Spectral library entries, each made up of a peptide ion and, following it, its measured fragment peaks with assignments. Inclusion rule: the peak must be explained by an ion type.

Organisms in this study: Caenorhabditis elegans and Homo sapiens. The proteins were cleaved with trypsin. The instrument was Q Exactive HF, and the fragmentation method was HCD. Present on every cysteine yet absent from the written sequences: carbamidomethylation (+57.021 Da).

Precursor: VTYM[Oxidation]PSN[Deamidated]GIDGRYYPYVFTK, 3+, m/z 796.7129
```
173.129, 43 "a2"
183.113, 23 "b2-H2O"
201.124, 46 "b2"
248.161, 45 "y2"
346.176, 61 "b3-H2O"
364.189, 24 "b3"
395.227, 31 "y3"
647.342, 23 "y10 2+"
754.421, 23 "y6"
789.904, 35 "y13 2+"
847.424, 22 "y14 2+"
890.934, 21 "y15 2+"
939.464, 100 "y16 2+"
1293.673, 16 "y10"
```
Chance of being right: 0.98